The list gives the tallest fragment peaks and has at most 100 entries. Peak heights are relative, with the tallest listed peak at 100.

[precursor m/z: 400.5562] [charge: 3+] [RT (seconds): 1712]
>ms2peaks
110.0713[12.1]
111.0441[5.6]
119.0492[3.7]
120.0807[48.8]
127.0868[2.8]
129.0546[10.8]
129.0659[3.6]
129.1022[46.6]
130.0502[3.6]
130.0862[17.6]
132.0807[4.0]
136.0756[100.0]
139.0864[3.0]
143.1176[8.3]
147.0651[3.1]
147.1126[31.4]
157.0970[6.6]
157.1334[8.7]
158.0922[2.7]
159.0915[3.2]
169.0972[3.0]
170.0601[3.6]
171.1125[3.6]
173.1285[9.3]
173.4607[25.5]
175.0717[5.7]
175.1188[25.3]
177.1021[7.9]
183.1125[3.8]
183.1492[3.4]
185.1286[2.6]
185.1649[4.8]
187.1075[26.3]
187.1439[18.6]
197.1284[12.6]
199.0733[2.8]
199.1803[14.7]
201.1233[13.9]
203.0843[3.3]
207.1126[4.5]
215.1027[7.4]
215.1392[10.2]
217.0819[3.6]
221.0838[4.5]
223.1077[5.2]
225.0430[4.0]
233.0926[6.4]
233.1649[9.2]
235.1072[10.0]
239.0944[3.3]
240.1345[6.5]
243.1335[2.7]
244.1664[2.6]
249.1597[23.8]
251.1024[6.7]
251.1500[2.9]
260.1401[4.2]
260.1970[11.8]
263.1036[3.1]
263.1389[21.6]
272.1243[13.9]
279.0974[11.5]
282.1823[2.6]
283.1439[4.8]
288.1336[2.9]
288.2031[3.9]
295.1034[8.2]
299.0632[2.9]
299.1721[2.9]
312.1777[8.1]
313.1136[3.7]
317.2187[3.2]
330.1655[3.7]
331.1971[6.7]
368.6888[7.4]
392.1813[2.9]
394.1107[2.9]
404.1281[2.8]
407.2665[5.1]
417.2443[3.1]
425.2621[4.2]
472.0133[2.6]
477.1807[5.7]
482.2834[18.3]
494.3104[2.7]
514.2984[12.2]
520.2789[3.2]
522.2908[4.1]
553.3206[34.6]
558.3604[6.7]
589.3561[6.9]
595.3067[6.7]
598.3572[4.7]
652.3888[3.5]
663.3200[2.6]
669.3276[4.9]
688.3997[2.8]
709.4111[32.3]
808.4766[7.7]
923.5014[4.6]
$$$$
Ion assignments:
mz,ion
175.1188,y1 +R
312.1777,y2 +H
425.2621,y3 +L
482.2834,y4 +G
553.3206,y5 +A
652.3888,y6 +V
709.4111,y7 +G
808.4766,y8 +V
923.5014,y9 +D
392.1813,b3 +LYD
158.0922,y1-NH3
249.1597,a2
272.1243,int DVG
110.0713,imm(H)
136.0756,imm(Y)
Ranked matches: {"LYDVGVAGLHR": 0.35, "LYDVGVAGIHR": 0.30, "IYDVGVAGIHR": 0.30}
Mass alone cannot separate the I and L versions.
Measured neutral mass: 1198.647 Da

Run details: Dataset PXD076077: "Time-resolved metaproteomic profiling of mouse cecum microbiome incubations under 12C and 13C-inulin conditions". Cecal microbial cells incubated anaerobically at 37 °C in 10-fold diluted Gifu medium with 4 g/l inulin or U-13C-inulin; proteins trypsin-digested; label-free DDA LC-MS/MS on Orbitrap Fusion. The enzyme used for digestion was trypsin. Instrument = Orbitrap Fusion; fragmentation = HCD.